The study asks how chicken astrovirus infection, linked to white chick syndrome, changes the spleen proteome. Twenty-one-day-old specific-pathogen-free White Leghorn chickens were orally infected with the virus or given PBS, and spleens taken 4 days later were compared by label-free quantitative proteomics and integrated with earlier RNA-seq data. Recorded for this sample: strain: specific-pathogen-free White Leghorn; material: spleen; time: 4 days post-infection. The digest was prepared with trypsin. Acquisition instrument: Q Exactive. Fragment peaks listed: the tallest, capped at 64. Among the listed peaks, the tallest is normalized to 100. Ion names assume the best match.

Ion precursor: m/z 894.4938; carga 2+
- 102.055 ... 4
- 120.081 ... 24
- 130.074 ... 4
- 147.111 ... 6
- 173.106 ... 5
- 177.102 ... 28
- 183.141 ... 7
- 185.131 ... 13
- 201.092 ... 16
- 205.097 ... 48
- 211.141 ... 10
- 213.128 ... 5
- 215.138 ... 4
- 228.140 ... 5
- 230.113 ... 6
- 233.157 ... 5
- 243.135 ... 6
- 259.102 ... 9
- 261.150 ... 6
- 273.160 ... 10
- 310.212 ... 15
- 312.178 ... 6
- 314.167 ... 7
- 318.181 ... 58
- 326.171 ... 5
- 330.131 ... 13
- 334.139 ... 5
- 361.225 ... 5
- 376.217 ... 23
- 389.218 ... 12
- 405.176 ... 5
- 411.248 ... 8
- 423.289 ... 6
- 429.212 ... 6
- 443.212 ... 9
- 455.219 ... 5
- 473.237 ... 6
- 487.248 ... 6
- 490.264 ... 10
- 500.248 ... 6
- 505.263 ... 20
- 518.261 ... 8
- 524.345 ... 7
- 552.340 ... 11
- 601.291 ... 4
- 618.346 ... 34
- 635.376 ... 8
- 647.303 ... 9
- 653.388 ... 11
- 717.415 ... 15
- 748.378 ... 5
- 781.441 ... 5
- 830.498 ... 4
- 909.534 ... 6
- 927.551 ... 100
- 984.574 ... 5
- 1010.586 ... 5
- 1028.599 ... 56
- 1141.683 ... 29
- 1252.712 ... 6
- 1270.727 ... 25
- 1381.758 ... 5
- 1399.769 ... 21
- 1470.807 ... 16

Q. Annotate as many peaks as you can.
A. y1 (147.111); y3 (376.217); y4 (505.263); y5 (618.346); y6 (717.415); y7 (830.498); y8 (927.551); y9 (1028.599); y10 (1141.683); y11 (1270.727); y12 (1399.769); y13 (1470.807); b2 (205.097); b3 (318.181); b4 (389.218); b5 (518.261); b6 (647.303); y4-H2O (487.248); y8-H2O (909.534); y9-H2O (1010.586); y11-H2O (1252.712); y12-H2O (1381.758); b5-H2O (500.248); a2 (177.102); a4 (361.225); a5 (490.264); int. LT (215.138); int. TQ (230.113); int. EL (243.135); int. PLV (310.212); int. AEE (330.131); int. LAEE (443.212); int. PLVLE (552.340); int. PLVLET (653.388); imm E (102.055); imm F (120.081)

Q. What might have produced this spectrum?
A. GFLAEELTPLVLETQK
Estimated probability: 99%

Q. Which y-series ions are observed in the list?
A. y1, y3, y4, y5, y6, y7, y8, y9, y10, y11, y12 and y13.

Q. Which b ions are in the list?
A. b2, b3, b4, b5 and b6.